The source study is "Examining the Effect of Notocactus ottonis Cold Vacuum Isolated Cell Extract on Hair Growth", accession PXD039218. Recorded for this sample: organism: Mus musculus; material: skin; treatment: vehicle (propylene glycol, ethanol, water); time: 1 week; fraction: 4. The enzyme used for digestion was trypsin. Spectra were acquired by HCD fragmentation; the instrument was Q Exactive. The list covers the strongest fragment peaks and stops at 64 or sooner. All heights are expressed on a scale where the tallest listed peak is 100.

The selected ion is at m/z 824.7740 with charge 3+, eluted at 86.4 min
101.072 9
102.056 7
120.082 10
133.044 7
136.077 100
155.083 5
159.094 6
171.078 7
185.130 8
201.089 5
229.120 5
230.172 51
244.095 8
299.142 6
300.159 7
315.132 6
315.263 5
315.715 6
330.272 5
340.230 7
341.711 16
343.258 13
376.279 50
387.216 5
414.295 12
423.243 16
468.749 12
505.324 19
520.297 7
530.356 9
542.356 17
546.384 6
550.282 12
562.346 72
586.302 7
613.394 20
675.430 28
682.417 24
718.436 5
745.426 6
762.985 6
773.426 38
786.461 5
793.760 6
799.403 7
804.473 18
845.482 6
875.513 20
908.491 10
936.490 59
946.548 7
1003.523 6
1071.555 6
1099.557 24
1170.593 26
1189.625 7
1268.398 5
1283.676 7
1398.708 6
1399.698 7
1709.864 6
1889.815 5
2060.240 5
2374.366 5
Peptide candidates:
- [TMT6plex]-IAQAC[Carbamidomethyl]YYALDQAAELGEK[TMT6plex], high, 99%
Mods: a TMT 6/10/11-plex tag on the N-terminus, carbamidomethylation on C5 and a TMT 6/10/11-plex tag on K18
Chemical formula: C104[13C]8H176N24[15N]2O34S
Monoisotopic mass: 2471.2772 Da
Mass error: +9.3 ppm
Explained intensity: 74%
Backbone bonds with an ion: 17 of 17
Source protein: Trichohyalin (Tchh, A0A0B4J1F9)
Position in protein: 81-98
Precursor neutral mass: 2471.300 Da
Assigned peaks: 101.07 -> immonium Q, 102.06 -> immonium E, 133.04 -> immonium C(cam), 136.08 -> immonium Y, 185.13 -> AL internal, 201.09 -> AE internal, 229.12 -> LD internal, 230.17 -> cleaved tag, 244.10 -> DQ internal, 300.16 -> ALD internal, 315.13 -> DQA internal, 315.26 -> a1, 343.26 -> b1, 376.28 -> y1, 414.30 -> b2, 505.32 -> y2, 542.36 -> b3, 562.35 -> y3, 613.39 -> b4, 675.43 -> y4, 745.43 -> a5, 773.43 -> b5, 786.46 -> y5-H2O, 804.47 -> y5, 875.51 -> y6, 908.49 -> a6, 936.49 -> b6, 946.55 -> y7, 1071.56 -> a7, 1099.56 -> b7, 1170.59 -> b8, 1283.68 -> b9, 1398.71 -> b10